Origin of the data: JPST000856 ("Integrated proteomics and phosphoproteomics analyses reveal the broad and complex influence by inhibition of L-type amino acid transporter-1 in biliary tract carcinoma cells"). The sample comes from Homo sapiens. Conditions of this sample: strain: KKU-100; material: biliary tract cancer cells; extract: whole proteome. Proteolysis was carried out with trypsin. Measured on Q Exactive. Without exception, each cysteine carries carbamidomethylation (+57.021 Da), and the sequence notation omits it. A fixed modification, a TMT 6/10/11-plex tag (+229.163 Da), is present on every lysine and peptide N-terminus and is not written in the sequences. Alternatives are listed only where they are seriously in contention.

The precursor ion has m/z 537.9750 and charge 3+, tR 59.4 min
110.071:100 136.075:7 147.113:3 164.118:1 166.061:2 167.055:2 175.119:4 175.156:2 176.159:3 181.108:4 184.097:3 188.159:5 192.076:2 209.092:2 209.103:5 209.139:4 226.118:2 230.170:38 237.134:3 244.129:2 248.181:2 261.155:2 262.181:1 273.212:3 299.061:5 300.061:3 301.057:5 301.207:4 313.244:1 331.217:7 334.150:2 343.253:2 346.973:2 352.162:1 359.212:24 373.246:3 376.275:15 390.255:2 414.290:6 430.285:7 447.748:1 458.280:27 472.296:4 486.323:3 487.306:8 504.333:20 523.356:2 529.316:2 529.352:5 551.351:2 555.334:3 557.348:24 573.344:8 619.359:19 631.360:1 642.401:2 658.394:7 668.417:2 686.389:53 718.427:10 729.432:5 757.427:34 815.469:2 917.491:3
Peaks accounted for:
110.071 → imm H
181.108 → internal AH-CO
209.103 → internal AH
209.139 → internal HV-CO
230.170 → cleaved tag
237.134 → internal HV
331.217 → a1
352.162 → internal HVD
359.212 → b1
376.275 → y1
430.285 → a2
447.748 → b6(2+)
458.280 → b2
486.323 → y2-H2O
487.306 → y2-NH3
504.333 → y2
529.352 → a3
557.348 → b3
619.359 → y3
658.394 → a4
686.389 → b4
718.427 → y4
729.432 → a5
757.427 → b5
Peptide: EVVEAHVDQK
Chance of being right: 99%
Modified residues: only the fixed ones
Theoretical neutral mass: 1610.9034 Da
Share of listed intensity explained: 79%
Cleavages seen: 9 of 9
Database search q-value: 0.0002
Species: Homo sapiens
Measured neutral mass: 1610.903 Da